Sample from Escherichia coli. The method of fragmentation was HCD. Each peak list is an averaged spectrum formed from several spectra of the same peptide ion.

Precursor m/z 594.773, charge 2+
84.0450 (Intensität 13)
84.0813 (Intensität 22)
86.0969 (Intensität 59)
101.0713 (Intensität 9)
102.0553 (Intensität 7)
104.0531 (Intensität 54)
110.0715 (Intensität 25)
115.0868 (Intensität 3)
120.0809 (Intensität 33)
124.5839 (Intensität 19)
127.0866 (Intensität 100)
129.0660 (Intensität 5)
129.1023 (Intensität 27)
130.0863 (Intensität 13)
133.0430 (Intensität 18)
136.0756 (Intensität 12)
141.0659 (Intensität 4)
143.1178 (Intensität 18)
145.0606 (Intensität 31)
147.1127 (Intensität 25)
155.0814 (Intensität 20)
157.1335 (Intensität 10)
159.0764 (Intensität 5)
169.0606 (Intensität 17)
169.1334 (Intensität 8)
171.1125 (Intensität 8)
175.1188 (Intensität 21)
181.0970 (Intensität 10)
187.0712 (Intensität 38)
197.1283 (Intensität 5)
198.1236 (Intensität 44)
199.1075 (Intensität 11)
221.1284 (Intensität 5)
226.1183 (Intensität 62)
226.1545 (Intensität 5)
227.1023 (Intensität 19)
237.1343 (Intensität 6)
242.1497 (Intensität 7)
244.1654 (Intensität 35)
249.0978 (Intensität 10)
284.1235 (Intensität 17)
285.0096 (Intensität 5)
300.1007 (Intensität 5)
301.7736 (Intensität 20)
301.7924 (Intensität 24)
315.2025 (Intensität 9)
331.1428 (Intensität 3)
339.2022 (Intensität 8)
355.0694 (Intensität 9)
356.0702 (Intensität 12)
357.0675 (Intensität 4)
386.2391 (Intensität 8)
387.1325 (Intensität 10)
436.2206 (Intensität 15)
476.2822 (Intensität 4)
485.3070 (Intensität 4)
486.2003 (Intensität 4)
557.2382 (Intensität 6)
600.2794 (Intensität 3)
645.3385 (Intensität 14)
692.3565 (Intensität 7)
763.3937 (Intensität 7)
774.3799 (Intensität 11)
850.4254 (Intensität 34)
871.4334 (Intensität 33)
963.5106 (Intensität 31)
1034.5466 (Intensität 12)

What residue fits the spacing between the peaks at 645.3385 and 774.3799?
The gap equals 129.0414 and corresponds to glutamate (E), which has a residue mass of 129.0426.

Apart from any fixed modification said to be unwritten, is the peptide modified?
Yes. Reportable: carbamidomethylation on C6.

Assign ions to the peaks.
E-H2O immonium 84.0450; K-NH3 immonium 84.0813; a1 102.0553; M immonium 104.0531; y1-H2O 129.1023; y1-NH3 130.0863; C(cam) immonium 133.0430; y1 147.1127; a2 159.0764; b2-H2O 169.0606; b2 187.0712; y2-H2O 226.1545; VAA internal 242.1497; y2 244.1654; b3-H2O 300.1007; y3 315.2025; C(+57.02)VA internal 331.1428; VAAP internal 339.2022; y4 386.2391; PEC(+57.02) internal 387.1325; y8 2+ 436.2206; y5 485.3070; PEC(+57.02)V internal 486.2003; PEC(+57.02)VA internal 557.2382; y6 645.3385; y7 774.3799; y8 871.4334

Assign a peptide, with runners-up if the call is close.
EGMPEC(+57.02)VAAPK [99%]

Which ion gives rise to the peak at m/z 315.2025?
m/z 315.2025: y3, the last 3 residues (APK), charge 1+.

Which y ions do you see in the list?
y1, y2, y3, y4, y5, y6, y7 and y8.

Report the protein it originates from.
Deoxyribodipyrimidine photo-lyase (phrB, P00914), residues 164 to 174.

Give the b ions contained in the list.
b2.